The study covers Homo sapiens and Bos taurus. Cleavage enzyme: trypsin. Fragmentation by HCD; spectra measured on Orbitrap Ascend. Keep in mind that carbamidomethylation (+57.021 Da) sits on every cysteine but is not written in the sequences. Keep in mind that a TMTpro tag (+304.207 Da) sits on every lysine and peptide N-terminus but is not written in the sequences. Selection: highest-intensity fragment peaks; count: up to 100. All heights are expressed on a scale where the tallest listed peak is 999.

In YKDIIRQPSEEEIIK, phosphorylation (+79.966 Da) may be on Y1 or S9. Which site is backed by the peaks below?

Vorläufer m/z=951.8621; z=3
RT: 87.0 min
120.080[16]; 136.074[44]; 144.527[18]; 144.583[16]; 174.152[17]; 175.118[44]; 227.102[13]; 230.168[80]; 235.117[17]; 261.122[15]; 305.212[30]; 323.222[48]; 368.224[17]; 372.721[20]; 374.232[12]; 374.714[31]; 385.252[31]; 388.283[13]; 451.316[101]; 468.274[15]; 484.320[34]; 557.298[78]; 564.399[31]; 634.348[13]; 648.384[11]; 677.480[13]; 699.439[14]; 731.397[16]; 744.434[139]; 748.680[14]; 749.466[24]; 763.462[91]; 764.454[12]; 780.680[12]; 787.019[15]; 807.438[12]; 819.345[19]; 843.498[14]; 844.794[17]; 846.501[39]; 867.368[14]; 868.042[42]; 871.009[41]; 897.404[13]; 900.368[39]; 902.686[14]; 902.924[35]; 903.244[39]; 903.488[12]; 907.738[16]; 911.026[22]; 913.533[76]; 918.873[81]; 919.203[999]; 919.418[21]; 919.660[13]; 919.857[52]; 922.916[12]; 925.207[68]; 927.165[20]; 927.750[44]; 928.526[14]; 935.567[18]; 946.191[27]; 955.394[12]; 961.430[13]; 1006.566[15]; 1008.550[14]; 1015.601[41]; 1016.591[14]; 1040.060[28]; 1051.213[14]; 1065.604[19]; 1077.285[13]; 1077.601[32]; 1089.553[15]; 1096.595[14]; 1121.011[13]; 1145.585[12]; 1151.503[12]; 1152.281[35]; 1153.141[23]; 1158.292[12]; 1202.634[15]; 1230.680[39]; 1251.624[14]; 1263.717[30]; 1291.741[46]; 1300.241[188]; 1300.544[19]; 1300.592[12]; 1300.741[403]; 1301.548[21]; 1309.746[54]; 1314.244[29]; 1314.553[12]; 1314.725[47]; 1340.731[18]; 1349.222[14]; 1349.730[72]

YKDIIRQPS(+79.97)EEEIIK, modified at S9. Agreement with b(1) at 468.274, b(7)++ at 763.462 and b(3) at 1015.601 is found for S9 but not for Y1.

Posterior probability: 99%
Assignments: immonium Y at 136.074, whole tag at 305.212, y(1) at 451.316, b(1) at 468.274, y(2) at 564.399, y(3) at 677.480, b(6)++ at 699.439, b(7)++ at 763.462, b(9)-H3PO4++ at 846.501, y(12)-H3PO4++ at 871.009, b(10)-H3PO4++ at 911.026, parent-H3PO4+++ at 919.203, y(13)-H3PO4++ at 928.526, y(5) at 935.567, parent-NH3+++ at 946.191, b(3) at 1015.601, b(12)-H3PO4++ at 1040.060, b(13)-H3PO4++ at 1096.595, b(13)++ at 1145.585, b(14)-H3PO4++ at 1153.141, y(8)-H3PO4 at 1230.680